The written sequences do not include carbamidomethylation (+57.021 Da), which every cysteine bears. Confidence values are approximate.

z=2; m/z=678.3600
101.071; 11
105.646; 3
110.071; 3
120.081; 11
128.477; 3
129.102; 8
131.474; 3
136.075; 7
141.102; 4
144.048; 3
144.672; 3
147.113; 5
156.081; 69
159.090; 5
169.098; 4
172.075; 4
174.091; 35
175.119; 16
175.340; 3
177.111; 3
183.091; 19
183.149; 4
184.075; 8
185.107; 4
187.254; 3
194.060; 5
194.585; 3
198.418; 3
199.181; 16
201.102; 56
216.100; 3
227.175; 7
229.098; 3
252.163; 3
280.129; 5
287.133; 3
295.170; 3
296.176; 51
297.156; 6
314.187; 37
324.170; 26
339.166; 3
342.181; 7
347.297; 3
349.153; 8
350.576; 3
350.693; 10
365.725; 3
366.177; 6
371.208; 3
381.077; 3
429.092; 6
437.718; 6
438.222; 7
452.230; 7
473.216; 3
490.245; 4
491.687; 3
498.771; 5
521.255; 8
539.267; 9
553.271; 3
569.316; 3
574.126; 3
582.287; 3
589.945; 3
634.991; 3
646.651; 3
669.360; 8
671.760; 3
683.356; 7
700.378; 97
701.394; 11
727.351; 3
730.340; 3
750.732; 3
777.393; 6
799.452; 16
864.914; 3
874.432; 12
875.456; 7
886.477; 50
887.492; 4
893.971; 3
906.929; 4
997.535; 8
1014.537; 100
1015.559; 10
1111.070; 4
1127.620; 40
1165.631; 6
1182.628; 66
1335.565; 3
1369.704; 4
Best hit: [+42.0106]-WIQSVPIWER (0.99)
Modified residues: acetylation on the N-terminus | Formula: C65H94N16O16 | Bond coverage: 7 of 9 | Protein match: Sulfotransferase 2A1 (SULT2A1, Q06520) | Position in protein: 65-74 | Organism: Homo sapiens | Precursor neutral mass: 1354.705 Da
Peak annotations: y1 = 175.119; y3 = 490.245; y5 = 700.378; y5++ = 350.693; y6 = 799.452; y7 = 886.477; y8 = 1014.537; y9 = 1127.620; b1 = 229.098; b2 = 342.181; y2-NH3 = 287.133; y3-NH3 = 473.216; y5-NH3 = 683.356; y8-H2O++ = 498.771; b2-H2O = 324.170; b3-H2O = 452.230; b4-H2O = 539.267; a1 = 201.102; a2 = 314.187; p-H2O++ = 669.360; internal QS = 216.100; imm. Q = 101.071; imm. W = 159.090

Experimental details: Sample organism: Homo sapiens. enzyme=trypsin. The fragments were produced by HCD.